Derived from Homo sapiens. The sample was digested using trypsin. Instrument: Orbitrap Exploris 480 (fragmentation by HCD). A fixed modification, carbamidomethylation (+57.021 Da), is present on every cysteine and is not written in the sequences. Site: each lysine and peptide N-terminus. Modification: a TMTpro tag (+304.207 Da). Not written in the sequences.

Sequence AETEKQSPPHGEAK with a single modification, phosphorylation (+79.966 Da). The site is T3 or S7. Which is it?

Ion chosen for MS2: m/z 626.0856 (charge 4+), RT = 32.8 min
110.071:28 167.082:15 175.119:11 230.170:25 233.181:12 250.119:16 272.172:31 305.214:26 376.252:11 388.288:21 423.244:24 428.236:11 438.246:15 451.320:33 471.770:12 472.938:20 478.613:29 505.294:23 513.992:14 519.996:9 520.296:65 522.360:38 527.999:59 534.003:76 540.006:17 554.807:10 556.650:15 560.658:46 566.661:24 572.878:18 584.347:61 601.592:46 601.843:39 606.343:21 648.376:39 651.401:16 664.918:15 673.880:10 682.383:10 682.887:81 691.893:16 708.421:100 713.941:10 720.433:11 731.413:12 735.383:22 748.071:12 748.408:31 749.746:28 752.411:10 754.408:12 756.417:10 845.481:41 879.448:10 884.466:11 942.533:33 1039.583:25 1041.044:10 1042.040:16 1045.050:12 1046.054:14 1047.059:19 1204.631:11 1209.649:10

The peptide is AETEKQS(ph)PPHGEAK; the site is S7. b5^2+ at 584.347, b6^2+ at 648.376 and b4 at 735.383 will fit S7 but will not fit T3.

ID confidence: almost certain, 99%
Fragment assignments: imm(H) 110.071, cleaved tag 305.214, b1 376.252, y5^2+ 423.244, y1 451.320, y6^2+ 471.770, b2 505.294, y7^2+ 520.296, y2 522.360, y8-H3PO4^2+ 554.807, b5^2+ 584.347, precursor-H3PO4^4+ 601.592, precursor-H3PO4^4+ isotope 601.843, b3 606.343, b6^2+ 648.376, y3 651.401, b7-H3PO4^2+ 682.887, y4 708.421, b8-H3PO4^2+ 731.413, b4 735.383, y5 845.481, y6 942.533, y7 1039.583